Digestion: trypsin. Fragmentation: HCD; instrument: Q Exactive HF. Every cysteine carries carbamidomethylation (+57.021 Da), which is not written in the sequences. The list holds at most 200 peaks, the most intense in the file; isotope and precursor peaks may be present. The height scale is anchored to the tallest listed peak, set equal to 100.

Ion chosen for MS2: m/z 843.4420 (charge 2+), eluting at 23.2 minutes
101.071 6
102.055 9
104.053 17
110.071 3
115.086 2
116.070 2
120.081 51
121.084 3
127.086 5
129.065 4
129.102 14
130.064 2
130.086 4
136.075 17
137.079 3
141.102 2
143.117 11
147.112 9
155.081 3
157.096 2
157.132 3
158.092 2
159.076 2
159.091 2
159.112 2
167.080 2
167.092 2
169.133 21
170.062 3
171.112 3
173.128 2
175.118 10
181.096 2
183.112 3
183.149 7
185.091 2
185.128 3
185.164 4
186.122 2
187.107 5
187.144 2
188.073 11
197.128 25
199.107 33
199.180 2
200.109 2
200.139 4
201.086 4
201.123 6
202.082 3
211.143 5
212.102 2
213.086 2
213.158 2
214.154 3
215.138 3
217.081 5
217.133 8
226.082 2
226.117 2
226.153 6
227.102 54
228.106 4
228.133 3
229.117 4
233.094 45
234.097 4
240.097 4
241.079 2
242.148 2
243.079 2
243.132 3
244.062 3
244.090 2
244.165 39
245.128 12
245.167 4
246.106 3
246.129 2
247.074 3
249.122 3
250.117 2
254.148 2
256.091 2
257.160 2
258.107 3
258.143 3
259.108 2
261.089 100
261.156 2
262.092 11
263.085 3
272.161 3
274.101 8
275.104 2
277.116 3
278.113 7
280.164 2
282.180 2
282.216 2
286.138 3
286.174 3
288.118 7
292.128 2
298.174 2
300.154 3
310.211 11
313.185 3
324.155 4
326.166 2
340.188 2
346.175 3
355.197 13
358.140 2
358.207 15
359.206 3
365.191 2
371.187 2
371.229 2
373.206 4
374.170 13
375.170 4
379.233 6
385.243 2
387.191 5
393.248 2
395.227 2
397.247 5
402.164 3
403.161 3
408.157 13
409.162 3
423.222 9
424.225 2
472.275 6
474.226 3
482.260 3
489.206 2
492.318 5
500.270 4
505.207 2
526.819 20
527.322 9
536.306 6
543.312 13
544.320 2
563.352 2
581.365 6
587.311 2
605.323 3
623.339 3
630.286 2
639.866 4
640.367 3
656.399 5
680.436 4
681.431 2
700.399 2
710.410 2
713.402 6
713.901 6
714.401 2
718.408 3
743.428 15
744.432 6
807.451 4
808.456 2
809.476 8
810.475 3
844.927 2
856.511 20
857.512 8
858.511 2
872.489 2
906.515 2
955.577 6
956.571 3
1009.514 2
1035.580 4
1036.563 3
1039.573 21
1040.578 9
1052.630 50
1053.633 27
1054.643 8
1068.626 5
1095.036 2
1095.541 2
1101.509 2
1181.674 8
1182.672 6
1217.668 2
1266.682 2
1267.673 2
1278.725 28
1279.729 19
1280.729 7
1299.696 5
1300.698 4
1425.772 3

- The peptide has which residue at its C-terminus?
  Lysine, K.

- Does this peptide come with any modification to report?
  Modifications to report: none.

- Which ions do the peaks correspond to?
  Imm-E	102.06
Imm-M	104.05
Imm-F	120.08
Imm-F iso1	121.08
y1-18	129.10
y1-17	130.09
internal-AV-28	143.12
y1	147.11
internal-IA-28	157.13
internal-PV-28	169.13
internal-AV	171.11
internal-IS-28	173.13
internal-IS-18	183.11
internal-IA	185.13
internal-VI-28	185.16
internal-PV	197.13
internal-PE-28	199.11
internal-PE-28 iso1	200.11
internal-IS	201.12
internal-VI	213.16
internal-FP-28	217.13
y2-18	226.15
internal-PE	227.10
internal-PE iso1	228.11
internal-VE	229.12
a2	233.09
a2 iso1	234.10
b2-18	243.08
y2	244.17
internal-FP	245.13
y2 iso1	245.17
internal-FP iso1	246.13
internal-EF-28	249.12
internal-SIA-18	254.15
internal-EF-18	259.11
b2	261.09
b2 iso1	262.09
internal-SIA	272.16
internal-EF	277.12
internal-AVE	300.15
internal-PVI	310.21
internal-PEP	324.16
y3-18	355.20
internal-SIAV	371.23
y3	373.21
internal-EFP	374.17
internal-EFP iso1	375.17
internal-ISIA	385.24
b3	408.16
b3 iso1	409.16
internal-PEPV	423.22
internal-PEPV iso1	424.23
y4	472.28
b4	505.21
y10^2+	526.82
y10^2+ iso1	527.32
internal-PEPVI	536.31
y5	543.31
y5 iso1	544.32
internal-PVISIA	581.37
internal-PEPVIS	623.34
y12^2+	639.87
y12^2+ iso1	640.37
y6	656.40
y13^2+	713.40
y13^2+ iso1	713.90
y13^2+ iso2	714.40
y7	743.43
y7 iso1	744.43
y8	856.51
y8 iso1	857.51
y8 iso2	858.51
y9	955.58
y10	1052.63
y10 iso1	1053.63
y10 iso2	1054.64
y11	1181.67
y11 iso1	1182.67
y12	1278.73
y12 iso1	1279.73
y12 iso2	1280.73

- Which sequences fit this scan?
  MEFPEPVISIAVEPK, probability 99%

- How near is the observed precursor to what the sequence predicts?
  Theory gives m/z 843.4446; the error is then -3.1 ppm.

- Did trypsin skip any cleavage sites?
  It has none.